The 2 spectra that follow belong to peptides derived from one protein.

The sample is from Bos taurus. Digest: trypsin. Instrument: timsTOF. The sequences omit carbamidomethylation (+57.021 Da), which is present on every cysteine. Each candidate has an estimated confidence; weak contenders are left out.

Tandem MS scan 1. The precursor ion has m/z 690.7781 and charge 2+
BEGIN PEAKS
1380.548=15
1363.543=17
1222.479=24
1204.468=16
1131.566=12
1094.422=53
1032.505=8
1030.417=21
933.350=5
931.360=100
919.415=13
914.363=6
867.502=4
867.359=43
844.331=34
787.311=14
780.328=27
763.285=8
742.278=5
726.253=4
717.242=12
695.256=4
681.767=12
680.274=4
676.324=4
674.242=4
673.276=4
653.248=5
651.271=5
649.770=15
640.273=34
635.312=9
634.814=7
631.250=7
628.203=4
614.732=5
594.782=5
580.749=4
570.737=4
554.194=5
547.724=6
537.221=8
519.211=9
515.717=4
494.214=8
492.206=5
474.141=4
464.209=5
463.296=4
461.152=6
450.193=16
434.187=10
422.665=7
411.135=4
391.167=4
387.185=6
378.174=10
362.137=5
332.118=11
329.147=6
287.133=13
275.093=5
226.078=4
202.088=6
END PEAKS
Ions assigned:
287.13  b3
378.17  y3
422.67  y7++
450.19  b4
515.72  y9-CH4SO++
519.21  b5-H2O
537.22  b5
547.72  y9++
631.25  y11-H2O++
640.27  y5
681.77  prec-H2O++
780.33  y7-CH4SO
787.31  y6
844.33  y7
867.36  y8-CH4SO
931.36  y8
1094.42  y9
1204.47  y10-H2O
1222.48  y10
1380.55  prec
Proposed peptide: TGQYSGM[Oxidation]FDCAK
Match confidence: very high, 99%

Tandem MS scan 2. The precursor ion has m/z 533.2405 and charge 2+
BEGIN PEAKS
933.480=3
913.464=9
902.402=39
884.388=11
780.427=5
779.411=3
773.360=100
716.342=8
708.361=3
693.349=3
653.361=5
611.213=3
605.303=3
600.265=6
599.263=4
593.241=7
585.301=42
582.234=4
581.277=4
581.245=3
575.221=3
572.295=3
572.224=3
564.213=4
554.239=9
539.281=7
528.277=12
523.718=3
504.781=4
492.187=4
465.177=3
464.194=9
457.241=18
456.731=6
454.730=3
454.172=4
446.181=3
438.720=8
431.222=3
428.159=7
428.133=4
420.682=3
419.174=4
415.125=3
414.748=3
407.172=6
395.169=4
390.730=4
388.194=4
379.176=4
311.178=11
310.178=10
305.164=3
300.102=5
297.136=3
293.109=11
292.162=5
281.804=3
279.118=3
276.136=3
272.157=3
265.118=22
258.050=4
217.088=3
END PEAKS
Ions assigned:
265.12  a2
292.16  y2-H2O
293.11  b2
310.18  y2
407.17  internal-MGAF
457.24  y3
528.28  y4
585.30  y5
716.34  y6
773.36  y7
884.39  y8-H2O
902.40  y8
Proposed peptide: YEGMGAFYK
Match confidence: very high, 99%

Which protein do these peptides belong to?
Mitochondrial adenyl nucleotide antiporter SLC25A24 (SLC25A24, A5PJZ1).

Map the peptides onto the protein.
TGQYSGMFDCAK (321-332), YEGMGAFYK (337-345).

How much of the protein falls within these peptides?
21 of 477 amino acid residues (4%).